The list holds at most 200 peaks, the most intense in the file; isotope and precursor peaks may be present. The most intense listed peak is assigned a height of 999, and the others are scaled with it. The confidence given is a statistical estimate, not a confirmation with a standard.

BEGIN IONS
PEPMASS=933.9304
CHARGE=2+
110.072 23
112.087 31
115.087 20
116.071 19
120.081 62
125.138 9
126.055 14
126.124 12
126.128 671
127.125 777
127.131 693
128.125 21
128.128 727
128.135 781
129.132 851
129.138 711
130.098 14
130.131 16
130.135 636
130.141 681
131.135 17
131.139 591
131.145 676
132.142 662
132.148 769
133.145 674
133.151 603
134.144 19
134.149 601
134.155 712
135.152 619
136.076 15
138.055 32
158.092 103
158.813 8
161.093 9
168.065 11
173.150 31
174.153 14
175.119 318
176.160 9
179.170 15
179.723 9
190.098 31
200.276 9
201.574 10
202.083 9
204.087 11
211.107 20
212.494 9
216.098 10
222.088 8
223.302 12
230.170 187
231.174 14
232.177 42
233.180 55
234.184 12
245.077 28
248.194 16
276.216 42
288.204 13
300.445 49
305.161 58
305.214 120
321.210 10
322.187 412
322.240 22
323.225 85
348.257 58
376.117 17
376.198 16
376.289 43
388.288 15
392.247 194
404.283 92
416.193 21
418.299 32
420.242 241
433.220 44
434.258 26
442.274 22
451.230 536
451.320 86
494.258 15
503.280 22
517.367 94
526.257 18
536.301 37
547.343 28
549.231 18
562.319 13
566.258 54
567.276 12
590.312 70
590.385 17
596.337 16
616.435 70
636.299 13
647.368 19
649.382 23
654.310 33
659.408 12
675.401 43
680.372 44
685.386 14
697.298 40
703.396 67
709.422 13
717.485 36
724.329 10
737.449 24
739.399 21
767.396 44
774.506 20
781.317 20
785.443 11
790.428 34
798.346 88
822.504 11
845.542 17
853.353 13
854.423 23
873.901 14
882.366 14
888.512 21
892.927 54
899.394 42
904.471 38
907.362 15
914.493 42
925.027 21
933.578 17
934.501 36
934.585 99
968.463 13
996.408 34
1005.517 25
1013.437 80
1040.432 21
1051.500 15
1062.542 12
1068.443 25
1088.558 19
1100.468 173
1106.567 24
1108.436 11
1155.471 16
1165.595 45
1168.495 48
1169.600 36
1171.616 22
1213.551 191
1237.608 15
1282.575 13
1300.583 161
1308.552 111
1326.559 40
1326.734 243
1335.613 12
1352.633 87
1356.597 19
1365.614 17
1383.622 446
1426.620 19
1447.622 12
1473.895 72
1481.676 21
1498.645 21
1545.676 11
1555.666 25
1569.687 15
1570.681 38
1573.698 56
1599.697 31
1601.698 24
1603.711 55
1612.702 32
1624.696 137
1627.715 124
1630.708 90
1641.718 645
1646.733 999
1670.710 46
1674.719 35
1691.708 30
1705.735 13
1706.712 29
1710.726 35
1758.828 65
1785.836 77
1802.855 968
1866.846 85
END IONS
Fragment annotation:
reporter: 129.132
reporter: 128.135
reporter: 127.125
reporter: 132.148
reporter: 128.128
reporter: 134.155
reporter: 129.138
reporter: 127.131
reporter: 130.141
reporter: 131.145
reporter: 133.145
reporter: 126.128
reporter: 132.142
reporter: 130.135
reporter: 135.152
reporter: 133.151
reporter: 134.149
reporter: 131.139
y3: 451.230
y12-CH4SO: 1383.622
y2: 322.187
y1: 175.119
b1: 420.242
a1: 392.247
y10: 1213.551
y9: 1100.468
y11: 1300.583
tag ion: 305.214
y1-NH3: 158.092
y6: 798.346
b10-CH4SO: 1352.633
p: 1866.846
y8: 1013.437
b3-CH4SO: 590.312
b4-CH4SO: 703.396
immonium F: 120.081
y2-NH3: 305.161
y4: 566.258
y3-H2O: 433.220
b4: 767.396
y7: 899.394
y5: 697.298
b6-CH4SO: 904.471
b12-H2O: 1674.719
y8-NH3: 996.408
b5-CH4SO: 790.428
b3: 654.310
immonium R-NH3: 112.087
b7-CH4SO: 1005.517
b8-CH4SO: 1106.567
b5: 854.423
b2-CH4SO: 503.280
a4: 739.399
b11-CH4SO: 1481.676
reporter: 128.125
y6-NH3: 781.317
reporter: 134.144
y4-NH3: 549.231
reporter: 131.135
MDE internal: 376.117
reporter: 130.131
b9-CH4SO: 1237.608
b7-H2O: 1051.500
y7-NH3: 882.366
b6: 968.463
y11-H2O: 1282.575
b3-H2O: 636.299
y12: 1447.622
b2: 567.276
reporter: 126.124
b11: 1545.676
First choice: [TMTpro]-DM[Oxidation]SISNTTMDEFR (confident, 99%)
Modified residues: a TMTpro tag on the N-terminus and oxidation on M2
Chemical formula: C70[13C]7H124N18[15N]2O29S2
Error: +0.1 ppm
Matched intensity: 72%
Bonds covered: 12 of 12
Source protein: Cullin-3 (CUL3, Q13618)
Protein's organism: Homo sapiens
Neutral mass: 1865.846 Da
Order not fixed by the main ion series: none

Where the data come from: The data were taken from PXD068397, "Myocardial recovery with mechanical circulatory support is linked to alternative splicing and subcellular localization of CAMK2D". The biological material was derived from Homo sapiens. The proteins underwent trypsin digestion. Spectrometer: Q Exactive HF-X. The peak lists were processed by MaxQuant, which moves fragments of known charge to their 1+ m/z.